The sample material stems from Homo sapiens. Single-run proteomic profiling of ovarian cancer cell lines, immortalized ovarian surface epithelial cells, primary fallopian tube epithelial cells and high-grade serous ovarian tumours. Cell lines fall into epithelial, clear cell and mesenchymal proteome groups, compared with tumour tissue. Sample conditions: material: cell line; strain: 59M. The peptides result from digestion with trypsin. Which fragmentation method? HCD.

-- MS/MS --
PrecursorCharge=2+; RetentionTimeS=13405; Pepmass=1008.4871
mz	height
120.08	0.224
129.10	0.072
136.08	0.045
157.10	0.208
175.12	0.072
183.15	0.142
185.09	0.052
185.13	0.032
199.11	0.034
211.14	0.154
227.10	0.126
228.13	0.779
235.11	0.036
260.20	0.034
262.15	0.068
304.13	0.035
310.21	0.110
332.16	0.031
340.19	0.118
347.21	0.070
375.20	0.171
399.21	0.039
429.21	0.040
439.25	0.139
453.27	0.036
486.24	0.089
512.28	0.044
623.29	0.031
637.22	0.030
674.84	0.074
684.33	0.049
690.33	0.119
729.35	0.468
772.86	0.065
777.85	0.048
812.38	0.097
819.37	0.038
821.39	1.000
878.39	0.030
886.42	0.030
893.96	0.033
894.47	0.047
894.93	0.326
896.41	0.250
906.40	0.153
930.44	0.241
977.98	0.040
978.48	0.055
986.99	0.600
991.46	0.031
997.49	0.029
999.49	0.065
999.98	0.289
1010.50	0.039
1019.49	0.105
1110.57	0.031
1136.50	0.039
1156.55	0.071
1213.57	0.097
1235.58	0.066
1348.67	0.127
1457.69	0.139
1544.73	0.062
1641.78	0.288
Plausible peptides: {"[Carbamyl]-LAFPSPFGHLSEGFSHSR": "very strong, 99%"}
PTMs: carbamylation on the N-terminus | Molecular formula: C92H130N26O26 | Share of listed intensity explained: 69% | Protein match: Sequestosome-1 (SQSTM1, Q13501) | Residues: 166-183 | Organism: Homo sapiens | Residues whose order the peaks leave open: P6-F7, G13-F14
Assigned peaks: 120.08 = imm F, 129.10 = a1, 157.10 = b1, 175.12 = y1, 185.09 = PS internal, 228.13 = b2, 235.11 = FS internal, 262.15 = y2, 332.16 = FPS internal, 347.21 = a3, 375.20 = b3, 399.21 = y3, 429.21 = FPSP internal, 486.24 = y4, 623.29 = PSPFGH internal, 690.33 = y6, 729.35 = y13++, 772.86 = y14++, 812.38 = y15-H2O++, 819.37 = y7, 821.39 = y15++, 886.42 = y16-NH3++, 894.93 = y16++, 906.40 = y8, 930.44 = y17++, 997.49 = b9, 999.49 = prec-H2O++, 999.98 = prec-NH3++, 1019.49 = y9, 1110.57 = b10, 1156.55 = y10, 1213.57 = y11, 1457.69 = y13, 1544.73 = y14, 1641.78 = y15